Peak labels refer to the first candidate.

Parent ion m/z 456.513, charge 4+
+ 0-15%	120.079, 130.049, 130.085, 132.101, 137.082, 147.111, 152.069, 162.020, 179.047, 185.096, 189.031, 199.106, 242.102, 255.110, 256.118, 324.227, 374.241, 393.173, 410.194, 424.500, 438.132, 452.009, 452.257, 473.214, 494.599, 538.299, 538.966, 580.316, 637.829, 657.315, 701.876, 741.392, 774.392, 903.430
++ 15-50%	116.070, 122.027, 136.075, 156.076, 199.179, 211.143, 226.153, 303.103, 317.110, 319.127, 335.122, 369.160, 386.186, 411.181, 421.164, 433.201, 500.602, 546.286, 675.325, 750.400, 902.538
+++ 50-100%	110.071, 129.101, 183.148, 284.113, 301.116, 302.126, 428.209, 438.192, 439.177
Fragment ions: [(433.201, "y3 +REE"), (546.286, "y4 +I"), (675.325, "y5 +E"), (774.392, "y6 +V"), (903.430, "y7 +E"), (580.316, "y9^2 +KK"), (637.829, "y10^2 +D"), (701.876, "y11^2 +K"), (750.400, "y12^2 +P"), (500.602, "y12^3"), (538.299, "y13^3 +L"), (211.143, "b2 +PI"), (324.227, "b3 +L"), (130.049, "y1-H2O"), (657.315, "y5-H2O"), (741.392, "y12-H2O^2"), (183.148, "a2"), (452.009, "precursor-H2O^4"), (452.257, "precursor-NH3^4")]
Putative IDs:
  PILPKDKKEVEIREE (0.99)
Chemical formula: C81H139N21O26
Share of listed intensity explained: 26%
Bond coverage: 10 of 14
Species: Homo sapiens

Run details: Biological source: Homo sapiens. Sample details: material: urine; clinical group: healthy; extract: endogenous peptide fraction (ultrafiltrate); fraction: fraction 7-9; method: LC-MS/MS, Q Exactive. Fragmentation | HCD.